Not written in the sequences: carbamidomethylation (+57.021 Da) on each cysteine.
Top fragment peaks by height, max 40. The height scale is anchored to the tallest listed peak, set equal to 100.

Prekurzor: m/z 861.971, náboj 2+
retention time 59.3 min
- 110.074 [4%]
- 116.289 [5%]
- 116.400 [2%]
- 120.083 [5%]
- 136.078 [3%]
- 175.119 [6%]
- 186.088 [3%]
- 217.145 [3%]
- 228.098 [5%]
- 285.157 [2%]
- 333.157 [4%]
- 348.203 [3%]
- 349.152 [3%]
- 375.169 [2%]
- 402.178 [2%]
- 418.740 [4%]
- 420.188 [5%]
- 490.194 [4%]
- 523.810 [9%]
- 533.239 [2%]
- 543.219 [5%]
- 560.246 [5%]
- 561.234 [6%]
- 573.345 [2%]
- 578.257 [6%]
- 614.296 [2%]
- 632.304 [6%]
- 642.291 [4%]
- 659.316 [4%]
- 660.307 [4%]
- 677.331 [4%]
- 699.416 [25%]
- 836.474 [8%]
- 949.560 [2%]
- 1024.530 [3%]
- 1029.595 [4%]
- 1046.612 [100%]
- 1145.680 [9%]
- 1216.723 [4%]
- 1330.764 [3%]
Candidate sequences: {"GTSFNAVPLHPNTVLR": "99%"}
Formula: C77H123N23O22 | Monoisotopic mass: 1721.9213 Da | Intensity explained: 85% | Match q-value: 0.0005 | Measured neutral mass: 1721.927 Da | Termini: one end was not made by the enzyme
Peak identities:
y9	1046.612
y6	699.416
y9 2+	523.810
y10	1145.680
y7	836.474
b6-NH3	561.234
b6	578.257
y1	175.119
b3-H2O	228.098
F immonium	120.083
b6-H2O	560.246
internal SFNA	420.188
b5-NH3	490.194
y11	1216.723
internal FNA	333.157
H immonium	110.074
b7	677.331
b7-H2O	659.316
y9-NH3	1029.595
internal SFN	349.152
internal NA	186.088
internal PLH	348.203
y12	1330.764
b10	1024.530
y10 2+	573.345
b4-H2O	375.169
y8	949.560
internal NAV	285.157

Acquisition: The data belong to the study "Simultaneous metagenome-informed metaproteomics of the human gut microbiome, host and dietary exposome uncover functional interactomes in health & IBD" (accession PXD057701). Species listed for the study: Homo sapiens and Mus musculus. Digestion protease: trypsin. Tandem mass spectra were obtained by HCD.